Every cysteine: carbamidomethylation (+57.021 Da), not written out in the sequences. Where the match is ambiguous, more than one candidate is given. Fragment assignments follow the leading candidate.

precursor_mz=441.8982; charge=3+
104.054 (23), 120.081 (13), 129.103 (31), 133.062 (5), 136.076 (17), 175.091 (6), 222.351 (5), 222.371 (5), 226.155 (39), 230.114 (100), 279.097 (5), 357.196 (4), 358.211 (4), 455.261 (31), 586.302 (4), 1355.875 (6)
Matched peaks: 133.06 [y_1 +N], 230.11 [y_2 +P], 358.21 [y_3 +K], 455.26 [y_4 +P], 586.30 [y_5 +M], 226.16 [int(PK)], 279.10 [int(DY)], 357.20 [int(MPK)], 104.05 [imm. M], 120.08 [imm. F], 136.08 [imm. Y]
Sequences that fit:
- FKDYIAMPKPN (0.99)
PTMs: none | Chemical formula: C62H94N14O16S | Intensity explained: 82% | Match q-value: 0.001 | Species: Bacillus subtilis | Measured neutral mass: 1322.673 Da | Termini: one end was not made by the enzyme | Stretches of unproven order: F1-A6

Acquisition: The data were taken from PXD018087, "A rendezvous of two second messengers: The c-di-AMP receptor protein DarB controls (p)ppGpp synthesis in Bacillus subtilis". Organism(s): Bacillus subtilis subsp. subtilis str. 168. Recorded for this sample: strain: 168; material: affinity pull-down eluate; extract: SDS-PAGE gel band, in-gel trypsin digest. Cleavage enzyme: trypsin. Dissociation method: HCD.